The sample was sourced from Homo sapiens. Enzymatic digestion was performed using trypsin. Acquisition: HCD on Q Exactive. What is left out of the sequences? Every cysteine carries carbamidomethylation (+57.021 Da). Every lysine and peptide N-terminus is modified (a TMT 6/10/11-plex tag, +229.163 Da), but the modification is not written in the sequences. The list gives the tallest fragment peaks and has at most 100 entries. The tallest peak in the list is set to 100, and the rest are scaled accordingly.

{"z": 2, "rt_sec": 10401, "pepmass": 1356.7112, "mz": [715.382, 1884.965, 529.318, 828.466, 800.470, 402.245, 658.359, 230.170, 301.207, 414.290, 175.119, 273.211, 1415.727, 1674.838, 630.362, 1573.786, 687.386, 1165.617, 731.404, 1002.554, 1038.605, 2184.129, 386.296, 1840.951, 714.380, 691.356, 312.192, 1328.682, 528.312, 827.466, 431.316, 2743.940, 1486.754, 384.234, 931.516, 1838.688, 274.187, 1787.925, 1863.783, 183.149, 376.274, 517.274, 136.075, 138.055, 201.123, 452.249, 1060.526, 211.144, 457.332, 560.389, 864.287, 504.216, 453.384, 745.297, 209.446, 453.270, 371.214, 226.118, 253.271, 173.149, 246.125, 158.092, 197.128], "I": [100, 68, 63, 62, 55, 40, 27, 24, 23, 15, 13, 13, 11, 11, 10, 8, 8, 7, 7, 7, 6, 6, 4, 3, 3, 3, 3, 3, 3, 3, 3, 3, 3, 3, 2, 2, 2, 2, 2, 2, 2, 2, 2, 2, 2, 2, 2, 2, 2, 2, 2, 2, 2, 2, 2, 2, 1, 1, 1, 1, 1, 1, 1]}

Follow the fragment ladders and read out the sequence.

The neutral mass of the precursor (m/z 1356.7112, 2+) is 2711.408 Da.

y ions: C-terminus first, starting mass water plus a proton (19.018):
y1 175.119: +156.101 = R
y2 274.187: +99.068 = V
y3 402.245: +128.058 = Q
y4 517.274: +115.029 = D
y5 630.362: +113.088 = L/I
y6 731.404: +101.042 = T
y8 931.516: +200.112 = a gap consistent with L/I + S, or T + V
y9 1002.554: +71.038 = A
y10 1165.617: +163.063 = Y
y11 1328.682: +163.065 = Y
y12 1415.727: +87.045 = S
y13 1486.754: +71.027 = A
y14 1573.786: +87.032 = S
y15 1674.838: +101.052 = T
y16 1787.925: +113.087 = L/I
y17 1884.965: +97.040 = P
y? 2184.129: +299.164 = a gap consistent with L/I + W
Last y ion to whole peptide (MH+): 528.29 = residues not identified by this step

b ions, from the N-terminus, starting at a proton (1.007):
b1 301.207: +300.200 = A with the terminal +229.16
b2 414.290: +113.083 = L/I
b3 529.318: +115.028 = D
b4 658.359: +129.041 = E
b5 715.382: +57.023 = G
b6 828.466: +113.084 = L/I
b8 1038.605: +210.139 = a gap consistent with L/I + P

Putting the steps together: ALDEGLPLTSASYYA[200.112]TLDQVR. This is not a full sequence. Read L as L or I.

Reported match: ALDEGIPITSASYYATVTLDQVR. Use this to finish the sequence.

TV accounts for the 200.112 gap (calc. 200.116).
The peptide's calculated mass is 2711.422 Da.

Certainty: high, 90%
Fragment assignments:
136.08  imm Y
158.09  y1-NH3
175.12  y1
183.15  IP-CO internal
201.12  TV internal
211.14  IP internal
230.17  whole tag
273.21  a1
274.19  y2
301.21  b1
312.19  PIT internal
384.23  y3-H2O
386.30  a2
402.25  y3
414.29  b2
517.27  y4
529.32  b3
630.36  y5
658.36  b4
687.39  a5
714.38  y6-NH3
715.38  b5
731.40  y6
800.47  a6
828.47  b6
931.52  y8
1002.55  y9
1038.61  b8
1165.62  y10
1328.68  y11
1415.73  y12
1486.75  y13
1573.79  y14
1674.84  y15
1787.93  y16
1884.97  y17
2184.13  y20